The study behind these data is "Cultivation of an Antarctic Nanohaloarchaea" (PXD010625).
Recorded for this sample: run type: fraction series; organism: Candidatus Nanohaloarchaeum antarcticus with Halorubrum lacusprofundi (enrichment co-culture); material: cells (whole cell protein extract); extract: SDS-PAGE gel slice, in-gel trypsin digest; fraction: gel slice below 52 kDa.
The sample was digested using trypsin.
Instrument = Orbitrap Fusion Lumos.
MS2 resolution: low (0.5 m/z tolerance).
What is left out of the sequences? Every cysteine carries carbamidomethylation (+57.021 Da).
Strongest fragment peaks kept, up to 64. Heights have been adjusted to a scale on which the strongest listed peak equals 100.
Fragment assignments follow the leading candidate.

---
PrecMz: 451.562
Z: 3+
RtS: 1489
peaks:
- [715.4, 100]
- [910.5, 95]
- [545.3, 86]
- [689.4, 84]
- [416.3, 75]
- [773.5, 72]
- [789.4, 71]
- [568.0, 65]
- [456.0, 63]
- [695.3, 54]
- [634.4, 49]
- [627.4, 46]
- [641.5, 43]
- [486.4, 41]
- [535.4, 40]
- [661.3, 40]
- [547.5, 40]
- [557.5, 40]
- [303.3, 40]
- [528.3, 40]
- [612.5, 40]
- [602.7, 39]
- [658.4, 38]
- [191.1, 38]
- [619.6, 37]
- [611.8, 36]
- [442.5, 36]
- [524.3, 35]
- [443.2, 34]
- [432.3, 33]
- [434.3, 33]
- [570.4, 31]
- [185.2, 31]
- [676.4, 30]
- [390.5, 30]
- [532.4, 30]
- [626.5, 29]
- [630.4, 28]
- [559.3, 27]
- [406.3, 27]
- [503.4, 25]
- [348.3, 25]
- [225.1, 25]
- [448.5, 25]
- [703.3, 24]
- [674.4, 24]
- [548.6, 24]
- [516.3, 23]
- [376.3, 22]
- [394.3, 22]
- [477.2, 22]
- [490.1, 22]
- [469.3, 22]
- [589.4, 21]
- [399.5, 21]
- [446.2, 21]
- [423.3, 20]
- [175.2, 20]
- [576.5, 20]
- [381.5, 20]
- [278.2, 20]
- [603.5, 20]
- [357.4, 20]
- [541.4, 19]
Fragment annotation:
  175.2 y1 +R
  303.3 y3 +AG
  416.3 y4 +L
  545.3 y5 +E
  658.4 y6 +I
  773.5 y7 +D
  910.5 y8 +H
  456.0 y8++
  524.3 y9++ +H
  568.0 y10++ +S
  641.5 y11++ +F
  443.2 b4
  695.3 b6 +HD
  348.3 b6++
  469.3 b8++ +IE
  191.1 a2
  278.2 a3
Possible peptides:
#1 AFSHHDIELAGR - secure, 99%
Modified residues: none
Elemental formula: C59H89N19O18
Matched intensity: 35%
Order not shown by the fragments: A10-G11